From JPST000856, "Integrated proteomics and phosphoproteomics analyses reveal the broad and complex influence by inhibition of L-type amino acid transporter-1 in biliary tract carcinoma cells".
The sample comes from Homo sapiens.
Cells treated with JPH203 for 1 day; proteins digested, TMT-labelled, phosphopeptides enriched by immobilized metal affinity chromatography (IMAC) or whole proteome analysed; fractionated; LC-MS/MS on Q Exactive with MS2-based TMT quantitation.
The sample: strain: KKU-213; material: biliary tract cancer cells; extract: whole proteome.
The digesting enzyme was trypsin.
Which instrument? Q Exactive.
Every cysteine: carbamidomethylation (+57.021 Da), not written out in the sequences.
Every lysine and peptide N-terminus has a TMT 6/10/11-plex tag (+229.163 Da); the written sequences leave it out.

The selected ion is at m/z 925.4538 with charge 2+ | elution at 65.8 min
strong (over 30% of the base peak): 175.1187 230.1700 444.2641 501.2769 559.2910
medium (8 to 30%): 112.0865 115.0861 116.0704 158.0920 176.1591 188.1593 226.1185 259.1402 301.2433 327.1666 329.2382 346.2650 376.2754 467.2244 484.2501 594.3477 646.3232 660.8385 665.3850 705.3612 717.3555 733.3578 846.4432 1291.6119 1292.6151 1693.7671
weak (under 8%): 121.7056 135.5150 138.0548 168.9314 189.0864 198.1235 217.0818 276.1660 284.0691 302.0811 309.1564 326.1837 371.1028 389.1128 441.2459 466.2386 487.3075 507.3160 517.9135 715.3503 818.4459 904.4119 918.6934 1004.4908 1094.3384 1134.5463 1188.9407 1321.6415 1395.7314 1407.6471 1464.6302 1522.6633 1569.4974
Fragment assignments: 112.0865 (immonium R-NH3); 158.0920 (y1-NH3); 175.1187 (y1); 189.0864 (int ES-CO); 198.1235 (int PQ-CO); 217.0818 (int ES); 226.1185 (int PQ); 230.1700 (cleaved tag); 259.1402 (y2-NH3); 276.1660 (y2); 301.2433 (a1); 309.1564 (int PQT-H2O); 327.1666 (int PQT); 329.2382 (b1); 444.2641 (b2); 484.2501 (y4-NH3); 501.2769 (y4); 559.2910 (b3); 646.3232 (b4); 705.3612 (a5); 715.3503 (b5-H2O); 717.3555 (y6); 733.3578 (b5); 818.4459 (a6); 846.4432 (b6); 1291.6119 (y12)
Assignment: VDN[Deamidated]SSLTGESEPQTR
ID confidence: 0.99
Alternatives: none in contention
Mods: deamidation on N3; Monoisotopic mass: 1848.8904 Da; Mass error: +1.4 ppm; Explained intensity: 63%; Bond coverage: 10 of 14